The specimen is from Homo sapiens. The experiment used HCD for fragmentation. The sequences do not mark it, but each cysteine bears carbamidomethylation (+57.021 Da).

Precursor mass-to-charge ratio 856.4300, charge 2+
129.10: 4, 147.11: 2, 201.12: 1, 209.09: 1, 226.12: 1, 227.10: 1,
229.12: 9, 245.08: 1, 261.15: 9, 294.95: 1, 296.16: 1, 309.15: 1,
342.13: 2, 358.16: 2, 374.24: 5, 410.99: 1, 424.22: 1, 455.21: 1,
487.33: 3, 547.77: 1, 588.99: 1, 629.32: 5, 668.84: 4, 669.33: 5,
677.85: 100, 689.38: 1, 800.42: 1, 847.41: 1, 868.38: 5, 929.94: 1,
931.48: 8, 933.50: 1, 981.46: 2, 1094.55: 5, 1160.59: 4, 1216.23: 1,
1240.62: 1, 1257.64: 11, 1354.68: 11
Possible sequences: {"IDEPPTQNQSDLLNK": 0.99}
Calculated monoisotopic mass: 1710.8424 Da
From protein: HAUS augmin-like complex subunit 6 (HAUS6, Q7Z4H7)
Residues: 675-689
Protein's organism: Homo sapiens
Neutral mass: 1710.845 Da
Residues whose order the peaks leave open: I1-D2, T6-Q7, N8-Q9, S10-D11
Labelled peaks: 147.11 [y1] | 261.15 [y2] | 374.24 [y3] | 487.33 [y4] | 689.38 [y6] | 931.48 [y8] | 1160.59 [y10] | 1257.64 [y11] | 629.32 [y11(2+)] | 1354.68 [y12] | 677.85 [y12(2+)] | 229.12 [b2] | 358.16 [b3] | 455.21 [b4] | 129.10 [y1-H2O] | 800.42 [y7-NH3] | 1240.62 [y11-NH3] | 668.84 [y12-H2O(2+)] | 669.33 [y12-NH3(2+)] | 201.12 [a2] | 209.09 [EP-H2O internal] | 227.10 [EP internal] | 245.08 [DE internal] | 296.16 [PPT internal] | 342.13 [DEP internal] | 424.22 [PPTQ internal]